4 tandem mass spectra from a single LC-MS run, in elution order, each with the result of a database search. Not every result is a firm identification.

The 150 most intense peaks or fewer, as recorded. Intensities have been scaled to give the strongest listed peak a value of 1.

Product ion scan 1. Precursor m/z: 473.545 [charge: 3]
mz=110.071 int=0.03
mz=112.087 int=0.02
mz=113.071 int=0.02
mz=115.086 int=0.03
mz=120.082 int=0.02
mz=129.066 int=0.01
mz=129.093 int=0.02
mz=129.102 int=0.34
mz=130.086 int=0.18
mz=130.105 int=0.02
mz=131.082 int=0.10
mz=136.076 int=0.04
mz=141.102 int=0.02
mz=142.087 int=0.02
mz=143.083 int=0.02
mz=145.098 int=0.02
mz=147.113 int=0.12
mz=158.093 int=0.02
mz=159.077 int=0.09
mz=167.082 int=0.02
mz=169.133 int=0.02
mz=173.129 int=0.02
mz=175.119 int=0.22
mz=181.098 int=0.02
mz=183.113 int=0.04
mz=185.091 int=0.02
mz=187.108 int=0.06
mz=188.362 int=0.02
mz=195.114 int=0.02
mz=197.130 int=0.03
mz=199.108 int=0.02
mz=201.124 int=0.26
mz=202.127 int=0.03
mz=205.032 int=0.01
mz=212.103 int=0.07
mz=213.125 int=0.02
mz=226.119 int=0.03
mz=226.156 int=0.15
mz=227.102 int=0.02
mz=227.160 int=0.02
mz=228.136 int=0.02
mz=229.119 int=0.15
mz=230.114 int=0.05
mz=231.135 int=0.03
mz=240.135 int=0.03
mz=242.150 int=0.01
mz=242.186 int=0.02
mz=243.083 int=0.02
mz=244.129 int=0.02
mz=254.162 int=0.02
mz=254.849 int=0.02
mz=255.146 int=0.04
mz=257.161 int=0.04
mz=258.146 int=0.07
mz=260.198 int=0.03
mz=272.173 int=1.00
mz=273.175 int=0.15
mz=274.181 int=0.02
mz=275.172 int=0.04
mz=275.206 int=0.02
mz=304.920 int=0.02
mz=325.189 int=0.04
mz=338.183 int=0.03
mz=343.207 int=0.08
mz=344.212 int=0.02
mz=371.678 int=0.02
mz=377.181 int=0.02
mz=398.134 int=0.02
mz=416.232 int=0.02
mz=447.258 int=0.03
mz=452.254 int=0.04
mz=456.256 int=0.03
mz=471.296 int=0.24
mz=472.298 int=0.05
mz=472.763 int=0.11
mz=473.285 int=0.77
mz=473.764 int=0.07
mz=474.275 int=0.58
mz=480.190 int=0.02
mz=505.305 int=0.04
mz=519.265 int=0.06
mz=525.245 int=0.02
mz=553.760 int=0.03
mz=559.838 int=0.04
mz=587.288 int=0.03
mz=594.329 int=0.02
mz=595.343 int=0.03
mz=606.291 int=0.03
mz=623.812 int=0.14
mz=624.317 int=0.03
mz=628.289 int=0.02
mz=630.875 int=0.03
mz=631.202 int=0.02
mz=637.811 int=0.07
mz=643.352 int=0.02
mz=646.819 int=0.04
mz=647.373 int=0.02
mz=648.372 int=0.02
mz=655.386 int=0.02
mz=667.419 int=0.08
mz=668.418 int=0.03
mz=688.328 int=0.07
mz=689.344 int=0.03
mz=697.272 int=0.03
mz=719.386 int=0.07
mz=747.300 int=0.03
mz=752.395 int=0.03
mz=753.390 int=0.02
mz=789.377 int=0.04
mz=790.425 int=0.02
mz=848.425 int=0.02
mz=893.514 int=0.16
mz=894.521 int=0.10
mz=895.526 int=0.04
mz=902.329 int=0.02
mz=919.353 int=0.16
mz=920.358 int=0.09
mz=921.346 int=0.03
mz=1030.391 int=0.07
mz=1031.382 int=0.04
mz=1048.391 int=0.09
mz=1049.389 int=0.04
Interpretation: VEGDNC(+58.01)EVKDPR
Est. probability: 0.30
Peak assignments: 112.087: Imm-R-NH3, 158.093: y1-NH3, 175.119: y1, 201.124: a2, 202.127: a2 iso1, 229.119: b2, 254.162: y2-H2O, 255.146: y2-NH3, 258.146: y4++, 272.173: y2, 273.175: y2 iso1, 274.181: y2 iso2
Another precursor seems to contribute: ASAAPKPEPVPVQK/3 at m/z 473.60, with 147.113: y1, 159.077: b2, 230.114: b3, 275.172: y2, 471.296: y4, 752.395: b8, 893.514: y8

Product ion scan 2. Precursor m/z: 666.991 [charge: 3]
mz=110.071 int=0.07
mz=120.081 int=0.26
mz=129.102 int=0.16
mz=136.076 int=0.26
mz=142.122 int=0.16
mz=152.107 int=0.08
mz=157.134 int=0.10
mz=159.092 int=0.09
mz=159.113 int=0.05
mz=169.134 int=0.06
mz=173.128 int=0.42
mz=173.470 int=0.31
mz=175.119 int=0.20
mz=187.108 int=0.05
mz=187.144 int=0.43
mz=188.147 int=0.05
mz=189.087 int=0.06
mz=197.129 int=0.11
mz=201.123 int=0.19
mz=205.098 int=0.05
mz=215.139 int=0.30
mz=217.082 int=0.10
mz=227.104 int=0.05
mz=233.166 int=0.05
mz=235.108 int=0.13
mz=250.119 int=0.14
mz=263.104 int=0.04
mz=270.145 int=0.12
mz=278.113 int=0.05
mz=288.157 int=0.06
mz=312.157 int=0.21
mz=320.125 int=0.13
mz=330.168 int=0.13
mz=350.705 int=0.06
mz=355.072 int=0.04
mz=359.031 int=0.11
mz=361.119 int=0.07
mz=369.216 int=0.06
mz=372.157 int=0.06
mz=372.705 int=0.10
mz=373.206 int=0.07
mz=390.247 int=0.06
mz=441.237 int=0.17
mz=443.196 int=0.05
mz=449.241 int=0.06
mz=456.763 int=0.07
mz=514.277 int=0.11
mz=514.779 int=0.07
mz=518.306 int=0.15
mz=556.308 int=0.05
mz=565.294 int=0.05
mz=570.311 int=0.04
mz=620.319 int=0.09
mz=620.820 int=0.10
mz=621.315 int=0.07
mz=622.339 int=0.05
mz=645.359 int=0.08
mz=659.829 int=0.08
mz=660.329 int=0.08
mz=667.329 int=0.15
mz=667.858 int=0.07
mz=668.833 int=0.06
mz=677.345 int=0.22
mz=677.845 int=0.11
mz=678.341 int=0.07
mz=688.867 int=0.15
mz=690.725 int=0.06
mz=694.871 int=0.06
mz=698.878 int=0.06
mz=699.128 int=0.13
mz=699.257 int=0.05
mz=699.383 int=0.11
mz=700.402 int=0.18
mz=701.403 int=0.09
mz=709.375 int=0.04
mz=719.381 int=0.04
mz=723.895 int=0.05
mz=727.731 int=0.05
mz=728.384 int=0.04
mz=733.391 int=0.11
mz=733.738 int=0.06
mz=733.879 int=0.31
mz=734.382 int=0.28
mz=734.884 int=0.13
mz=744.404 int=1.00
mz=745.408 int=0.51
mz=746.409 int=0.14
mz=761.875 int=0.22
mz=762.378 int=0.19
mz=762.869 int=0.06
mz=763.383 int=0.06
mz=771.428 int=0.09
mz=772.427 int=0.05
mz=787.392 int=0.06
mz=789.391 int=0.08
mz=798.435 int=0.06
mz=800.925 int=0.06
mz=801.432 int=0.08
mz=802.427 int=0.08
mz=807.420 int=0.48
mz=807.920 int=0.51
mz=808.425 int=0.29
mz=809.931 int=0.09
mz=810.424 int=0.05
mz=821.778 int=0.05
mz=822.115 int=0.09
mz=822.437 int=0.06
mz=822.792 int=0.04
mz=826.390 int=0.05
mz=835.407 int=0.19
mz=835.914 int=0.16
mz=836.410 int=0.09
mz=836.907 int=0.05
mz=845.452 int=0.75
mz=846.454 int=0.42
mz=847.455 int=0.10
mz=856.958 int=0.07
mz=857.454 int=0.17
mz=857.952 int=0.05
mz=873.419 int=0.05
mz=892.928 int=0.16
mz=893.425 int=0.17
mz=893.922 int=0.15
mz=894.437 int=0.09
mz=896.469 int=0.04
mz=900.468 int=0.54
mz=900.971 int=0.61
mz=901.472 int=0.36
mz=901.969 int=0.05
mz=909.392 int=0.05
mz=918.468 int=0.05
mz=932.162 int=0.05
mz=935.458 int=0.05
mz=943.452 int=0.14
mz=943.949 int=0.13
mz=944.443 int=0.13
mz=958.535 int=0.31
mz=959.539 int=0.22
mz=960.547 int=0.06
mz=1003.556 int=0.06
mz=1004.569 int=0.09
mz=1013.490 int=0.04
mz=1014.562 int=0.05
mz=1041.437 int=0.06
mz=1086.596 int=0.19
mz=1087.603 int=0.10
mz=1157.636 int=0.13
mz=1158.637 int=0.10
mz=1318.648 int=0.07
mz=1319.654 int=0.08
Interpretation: LTDFGFC(+58.01)AQITPEQSKR
Est. probability: 0.99
Peak assignments: 120.081: Imm-F, 175.119: y1, 187.144: a2, 188.147: a2 iso1, 197.129: b2-H2O, 215.139: b2, 312.157: b3-H2O, 320.125: internal DFG, 330.168: b3, 361.119: internal C(+58.01)AQ, 372.705: y6++, 373.206: y6++ iso1, 390.247: y3, 441.237: internal ITPE, 518.306: y4, 570.311: y10-H2O++, 659.829: y11++, 660.329: y11++ iso1, 744.404: y6, 745.408: y6 iso1, 746.409: y6 iso2, 761.875: y13++, 762.378: y13++ iso1, 835.407: y14++, 835.914: y14++ iso1, 836.410: y14++ iso2, 836.907: y14++ iso3, 845.452: y7, 846.454: y7 iso1, 847.455: y7 iso2, 892.928: y15++, 893.425: y15++ iso1, 893.922: y15++ iso2, 943.452: y16++, 943.949: y16++ iso1, 944.443: y16++ iso2, 958.535: y8, 959.539: y8 iso1, 960.547: y8 iso2, 1041.437: b9, 1086.596: y9, 1087.603: y9 iso1, 1157.636: y10, 1158.637: y10 iso1, 1318.648: y11, 1319.654: y11 iso1

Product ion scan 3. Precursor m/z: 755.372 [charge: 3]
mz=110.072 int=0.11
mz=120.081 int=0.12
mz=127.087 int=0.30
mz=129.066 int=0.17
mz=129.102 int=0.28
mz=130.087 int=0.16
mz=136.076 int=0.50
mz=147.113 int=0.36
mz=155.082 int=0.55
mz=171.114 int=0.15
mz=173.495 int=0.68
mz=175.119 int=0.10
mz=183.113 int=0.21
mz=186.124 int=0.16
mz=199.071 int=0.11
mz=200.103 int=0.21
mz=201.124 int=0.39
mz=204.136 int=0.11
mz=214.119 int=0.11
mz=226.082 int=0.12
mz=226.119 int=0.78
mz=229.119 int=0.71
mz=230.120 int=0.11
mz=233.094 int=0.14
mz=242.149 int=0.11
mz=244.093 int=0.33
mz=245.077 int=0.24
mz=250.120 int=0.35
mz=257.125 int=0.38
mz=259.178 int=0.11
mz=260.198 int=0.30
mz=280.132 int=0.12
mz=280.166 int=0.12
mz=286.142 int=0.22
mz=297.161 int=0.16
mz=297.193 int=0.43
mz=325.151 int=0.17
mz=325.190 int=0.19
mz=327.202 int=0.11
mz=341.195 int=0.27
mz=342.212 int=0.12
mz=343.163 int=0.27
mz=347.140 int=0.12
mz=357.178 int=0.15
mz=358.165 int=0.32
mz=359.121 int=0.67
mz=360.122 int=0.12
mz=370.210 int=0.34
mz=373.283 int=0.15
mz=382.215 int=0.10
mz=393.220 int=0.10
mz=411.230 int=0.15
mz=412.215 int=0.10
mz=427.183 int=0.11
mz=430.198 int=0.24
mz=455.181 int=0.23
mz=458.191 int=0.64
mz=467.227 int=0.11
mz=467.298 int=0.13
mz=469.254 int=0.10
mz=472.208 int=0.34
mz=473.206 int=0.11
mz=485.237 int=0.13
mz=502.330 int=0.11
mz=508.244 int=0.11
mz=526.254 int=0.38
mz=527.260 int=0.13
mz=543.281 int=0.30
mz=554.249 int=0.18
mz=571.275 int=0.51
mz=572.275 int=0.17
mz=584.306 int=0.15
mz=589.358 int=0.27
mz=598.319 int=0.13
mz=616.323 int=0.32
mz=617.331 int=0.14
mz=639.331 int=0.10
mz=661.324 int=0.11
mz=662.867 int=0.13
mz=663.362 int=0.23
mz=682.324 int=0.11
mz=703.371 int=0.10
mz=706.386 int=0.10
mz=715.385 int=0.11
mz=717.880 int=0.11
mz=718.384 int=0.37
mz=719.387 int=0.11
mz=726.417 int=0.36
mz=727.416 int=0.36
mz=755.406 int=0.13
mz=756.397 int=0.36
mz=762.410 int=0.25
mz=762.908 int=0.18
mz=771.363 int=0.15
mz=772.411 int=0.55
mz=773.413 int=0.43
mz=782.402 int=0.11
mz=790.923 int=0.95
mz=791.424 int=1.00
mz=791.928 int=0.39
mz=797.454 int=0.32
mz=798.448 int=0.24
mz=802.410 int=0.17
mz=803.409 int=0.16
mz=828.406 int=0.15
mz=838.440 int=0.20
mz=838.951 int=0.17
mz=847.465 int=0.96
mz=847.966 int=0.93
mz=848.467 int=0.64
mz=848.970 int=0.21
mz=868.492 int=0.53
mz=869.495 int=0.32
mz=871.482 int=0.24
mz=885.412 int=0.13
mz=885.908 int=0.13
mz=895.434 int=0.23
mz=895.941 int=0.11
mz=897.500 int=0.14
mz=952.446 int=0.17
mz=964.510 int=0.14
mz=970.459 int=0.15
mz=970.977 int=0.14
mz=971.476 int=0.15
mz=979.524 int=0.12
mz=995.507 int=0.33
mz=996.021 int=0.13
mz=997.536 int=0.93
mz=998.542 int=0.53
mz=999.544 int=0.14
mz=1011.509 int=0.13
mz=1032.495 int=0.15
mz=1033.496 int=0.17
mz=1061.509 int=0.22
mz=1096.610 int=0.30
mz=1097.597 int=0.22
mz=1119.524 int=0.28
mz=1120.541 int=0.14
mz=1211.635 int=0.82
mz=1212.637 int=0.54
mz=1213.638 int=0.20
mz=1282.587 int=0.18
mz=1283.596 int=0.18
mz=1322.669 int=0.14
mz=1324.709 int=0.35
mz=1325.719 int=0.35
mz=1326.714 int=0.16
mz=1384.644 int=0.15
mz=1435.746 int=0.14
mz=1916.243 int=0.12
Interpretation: GPAVGIDLGTTYSC(+58.01)VGVFQHGK
Est. probability: 0.99
Peak assignments: 110.072: Imm-H, 120.081: Imm-F, 127.087: a2, 129.102: y1-H2O, 130.087: y1-NH3, 136.076: Imm-Y, 147.113: y1, 155.082: b2, 186.124: y2-H2O, 204.136: y2, 226.119: b3, 286.142: internal GID, 297.193: a4, 325.190: b4, 341.195: y3, 382.215: b5, 469.254: y4, 508.244: y9-NH3++, 616.323: y5, 617.331: y5 iso1, 715.385: y6, 762.410: b9-H2O, 771.363: y14++, 772.411: y7, 773.413: y7 iso1, 871.482: y8, 885.412: y16++, 885.908: y16++ iso1, 964.510: b11-H2O, 970.459: y18++, 1032.495: y9, 1033.496: y9 iso1, 1119.524: y10, 1282.587: y11, 1283.596: y11 iso1

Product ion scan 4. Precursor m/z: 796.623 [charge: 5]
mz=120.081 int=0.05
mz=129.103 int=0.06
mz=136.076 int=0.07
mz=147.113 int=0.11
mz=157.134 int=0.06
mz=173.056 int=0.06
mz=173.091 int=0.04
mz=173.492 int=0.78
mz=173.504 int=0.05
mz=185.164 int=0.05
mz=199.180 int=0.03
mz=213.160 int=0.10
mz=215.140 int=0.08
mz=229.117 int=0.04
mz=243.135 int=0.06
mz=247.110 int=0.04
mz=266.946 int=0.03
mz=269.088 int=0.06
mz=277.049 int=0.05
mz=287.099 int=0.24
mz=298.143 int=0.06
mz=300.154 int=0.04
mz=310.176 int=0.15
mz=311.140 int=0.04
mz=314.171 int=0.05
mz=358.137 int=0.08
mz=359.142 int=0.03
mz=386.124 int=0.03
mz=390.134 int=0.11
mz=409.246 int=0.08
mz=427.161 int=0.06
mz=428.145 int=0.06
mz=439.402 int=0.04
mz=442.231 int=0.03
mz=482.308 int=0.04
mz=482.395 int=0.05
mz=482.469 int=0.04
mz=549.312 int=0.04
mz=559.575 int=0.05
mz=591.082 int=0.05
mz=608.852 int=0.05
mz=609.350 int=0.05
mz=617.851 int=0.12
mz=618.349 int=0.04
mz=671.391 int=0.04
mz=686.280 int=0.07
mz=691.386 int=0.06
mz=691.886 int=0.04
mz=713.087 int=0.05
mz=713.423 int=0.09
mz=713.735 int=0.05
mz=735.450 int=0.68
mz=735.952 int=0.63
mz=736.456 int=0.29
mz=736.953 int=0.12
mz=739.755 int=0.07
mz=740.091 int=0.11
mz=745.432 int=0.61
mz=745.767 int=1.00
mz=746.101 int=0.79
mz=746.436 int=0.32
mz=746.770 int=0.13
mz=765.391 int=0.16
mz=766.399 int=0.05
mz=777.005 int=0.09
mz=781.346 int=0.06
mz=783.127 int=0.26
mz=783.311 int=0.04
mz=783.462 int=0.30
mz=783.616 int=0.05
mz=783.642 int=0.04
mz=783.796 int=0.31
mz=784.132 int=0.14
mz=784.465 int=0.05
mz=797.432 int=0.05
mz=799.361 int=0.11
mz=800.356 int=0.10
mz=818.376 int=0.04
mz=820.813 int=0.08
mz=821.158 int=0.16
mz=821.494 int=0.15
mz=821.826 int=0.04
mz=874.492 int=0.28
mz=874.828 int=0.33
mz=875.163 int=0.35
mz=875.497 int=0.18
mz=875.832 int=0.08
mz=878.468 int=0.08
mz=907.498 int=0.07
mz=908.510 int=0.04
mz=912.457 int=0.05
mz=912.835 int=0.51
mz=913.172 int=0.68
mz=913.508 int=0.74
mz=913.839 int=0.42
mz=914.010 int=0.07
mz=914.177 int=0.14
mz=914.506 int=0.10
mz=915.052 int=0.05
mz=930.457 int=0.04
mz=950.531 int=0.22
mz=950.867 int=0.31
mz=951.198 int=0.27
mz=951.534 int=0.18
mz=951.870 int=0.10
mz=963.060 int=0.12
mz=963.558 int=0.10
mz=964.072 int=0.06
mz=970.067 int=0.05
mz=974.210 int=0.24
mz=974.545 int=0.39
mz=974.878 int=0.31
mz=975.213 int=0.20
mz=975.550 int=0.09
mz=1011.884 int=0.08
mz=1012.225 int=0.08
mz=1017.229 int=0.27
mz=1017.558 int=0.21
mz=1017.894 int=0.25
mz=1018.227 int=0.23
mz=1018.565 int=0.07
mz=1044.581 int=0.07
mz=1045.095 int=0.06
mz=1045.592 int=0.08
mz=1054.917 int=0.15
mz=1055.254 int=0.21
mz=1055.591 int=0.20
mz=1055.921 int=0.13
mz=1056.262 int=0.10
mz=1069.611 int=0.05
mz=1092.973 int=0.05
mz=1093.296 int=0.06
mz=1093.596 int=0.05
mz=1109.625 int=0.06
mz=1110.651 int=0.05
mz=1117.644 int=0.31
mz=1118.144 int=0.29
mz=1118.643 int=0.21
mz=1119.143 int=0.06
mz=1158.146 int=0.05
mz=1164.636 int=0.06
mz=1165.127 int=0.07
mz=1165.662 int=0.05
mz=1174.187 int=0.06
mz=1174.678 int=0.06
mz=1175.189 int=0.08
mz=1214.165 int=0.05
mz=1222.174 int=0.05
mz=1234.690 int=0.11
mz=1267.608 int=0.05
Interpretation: DGNASGTTLLEALDC(+58.01)ILPPTRPTDKPLRLPLQDVYK
Est. probability: 0.99
Peak assignments: 129.103: y1-H2O, 136.076: Imm-Y, 147.113: y1, 173.056: b2, 215.140: internal TL, 243.135: internal LE, 269.088: b3-H2O, 277.049: internal DC(+58.01), 287.099: b3, 300.154: internal ALD, 310.176: y2, 314.171: internal LEA, 358.137: b4, 359.142: b4 iso1, 390.134: internal LDC(+58.01), 409.246: y3, 427.161: b5-H2O, 428.145: b5-NH3, 442.231: internal PTDK, 686.280: b8-H2O, 713.087: y18+++, 713.423: y18+++ iso1, 735.450: y12++, 735.952: y12++ iso1, 736.456: y12++ iso2, 736.953: y12++ iso3, 745.432: y19+++, 745.767: y19+++ iso1, 746.101: y19+++ iso2, 746.436: y19+++ iso3, 783.127: y20+++, 783.462: y20+++ iso1, 783.796: y20+++ iso2, 784.132: y20+++ iso3, 799.361: b9-H2O, 820.813: y21+++, 874.492: y22+++, 874.828: y22+++ iso1, 875.163: y22+++ iso2, 875.497: y22+++ iso3, 912.457: b26+++, 912.835: y23+++, 913.172: y23+++ iso1, 913.508: y23+++ iso2, 913.839: y23+++ iso3, 930.457: b10, 950.531: y24+++, 950.867: y24+++ iso1, 951.198: y24+++ iso2, 951.534: y24+++ iso3, 970.067: y16++, 974.210: y25+++, 974.545: y25+++ iso1, 974.878: y25+++ iso2, 975.213: y25+++ iso3, 1017.229: y26+++, 1017.558: y26+++ iso1, 1017.894: y26+++ iso2, 1018.227: y26+++ iso3, 1054.917: y27+++, 1055.254: y27+++ iso1, 1055.591: y27+++ iso2, 1055.921: y27+++ iso3, 1117.644: y19++, 1118.144: y19++ iso1, 1118.643: y19++ iso2, 1119.143: y19++ iso3, 1165.662: y20-NH3++, 1174.187: y20++

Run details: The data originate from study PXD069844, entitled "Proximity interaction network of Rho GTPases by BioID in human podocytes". Derived from Homo sapiens. Doxycycline-induced BirA-Rho GTPase, 50 uM biotin 16 h, RIPA lysis, streptavidin pulldown, gel stacking band, trypsin digestion, nanoLC 3 h gradient, Orbitrap Fusion HCD, Mascot search. Recorded for this sample: material: immortalized podocytes, streptavidin pulldown; treatment: BioID bait Cdc42; genotype: wild type. Proteins were digested with trypsin. Instrument = Orbitrap Fusion.